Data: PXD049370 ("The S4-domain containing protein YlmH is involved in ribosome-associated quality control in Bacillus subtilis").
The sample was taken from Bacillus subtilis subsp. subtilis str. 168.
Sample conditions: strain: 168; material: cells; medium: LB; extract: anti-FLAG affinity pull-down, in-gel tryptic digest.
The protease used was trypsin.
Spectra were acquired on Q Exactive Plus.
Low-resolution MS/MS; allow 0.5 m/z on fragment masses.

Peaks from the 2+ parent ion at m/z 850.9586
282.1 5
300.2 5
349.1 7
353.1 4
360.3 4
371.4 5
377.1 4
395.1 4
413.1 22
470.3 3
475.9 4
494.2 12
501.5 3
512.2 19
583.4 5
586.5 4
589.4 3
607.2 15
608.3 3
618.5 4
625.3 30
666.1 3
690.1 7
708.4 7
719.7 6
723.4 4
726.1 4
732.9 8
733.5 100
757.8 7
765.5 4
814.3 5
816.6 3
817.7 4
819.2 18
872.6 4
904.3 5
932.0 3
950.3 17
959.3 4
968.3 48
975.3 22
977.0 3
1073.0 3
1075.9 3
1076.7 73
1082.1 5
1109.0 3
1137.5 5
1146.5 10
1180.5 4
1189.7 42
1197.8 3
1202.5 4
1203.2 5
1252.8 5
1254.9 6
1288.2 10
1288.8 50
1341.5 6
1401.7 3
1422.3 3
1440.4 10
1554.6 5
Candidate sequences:
- [Acetyl]-EQIVITEIPFEVNK	0.80
Annotated peaks: 360.3 is y3, 733.5 is y6, 975.3 is y8, 1076.7 is y9, 1189.7 is y10, 1288.8 is y11, 1401.7 is y12, 765.5 is y13++, 300.2 is b2, 413.1 is b3, 512.2 is b4, 625.3 is b5, 726.1 is b6, 968.3 is b8, 1341.5 is b11, 1440.4 is b12, 1554.6 is b13, 282.1 is b2-H2O, 395.1 is b3-H2O, 494.2 is b4-H2O, 607.2 is b5-H2O, 708.4 is b6-H2O, 950.3 is b8-H2O